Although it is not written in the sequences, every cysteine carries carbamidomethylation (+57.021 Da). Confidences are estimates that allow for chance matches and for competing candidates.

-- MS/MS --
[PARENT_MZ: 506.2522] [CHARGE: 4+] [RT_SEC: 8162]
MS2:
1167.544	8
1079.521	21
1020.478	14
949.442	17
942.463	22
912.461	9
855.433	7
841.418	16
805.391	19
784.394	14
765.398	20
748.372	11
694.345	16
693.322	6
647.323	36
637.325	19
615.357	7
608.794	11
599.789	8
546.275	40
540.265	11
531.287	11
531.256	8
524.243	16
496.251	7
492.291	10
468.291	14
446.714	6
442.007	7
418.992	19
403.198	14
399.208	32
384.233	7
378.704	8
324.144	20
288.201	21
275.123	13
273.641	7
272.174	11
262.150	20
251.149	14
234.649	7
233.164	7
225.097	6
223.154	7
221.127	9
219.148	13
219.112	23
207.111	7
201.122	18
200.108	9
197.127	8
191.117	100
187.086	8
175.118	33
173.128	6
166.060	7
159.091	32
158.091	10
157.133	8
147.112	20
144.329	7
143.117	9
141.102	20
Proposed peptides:
* AFSGLEHLFAGSGTTFHSR: 0.99
Modified residues: none | Theoretical neutral mass: 2020.9755 Da | Precursor error: +2.1 ppm | Matched intensity: 45% | Bond coverage: 12 of 18 | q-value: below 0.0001 | Protein match: FAD synthase (FLAD1, A0A671W929) | Location: 241-259 | Taxon: Sparus aurata
Fragment annotation: y1-NH3 at 158.091 | y1 at 175.118 | a2 at 191.117 | y3²⁺ at 200.108 | b2 at 219.112 | internal-HL-CO at 223.154 | internal-HS at 225.097 | internal-HL at 251.149 | y2 at 262.150 | y4²⁺ at 273.641 | y3 at 399.208 | y7²⁺ at 403.198 | y8²⁺ at 446.714 | y4 at 546.275 | y5 at 647.323 | y6 at 748.372 | y7 at 805.391 | b8 at 855.433 | y9 at 949.442 | y10 at 1020.478 | y11 at 1167.544

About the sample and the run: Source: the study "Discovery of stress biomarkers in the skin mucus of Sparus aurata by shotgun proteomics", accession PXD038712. The specimen is from Sparus aurata. Sample conditions: material: skin mucus; treatment: hypoxia. Enzyme used for proteolysis: trypsin. Spectrometer: Q Exactive.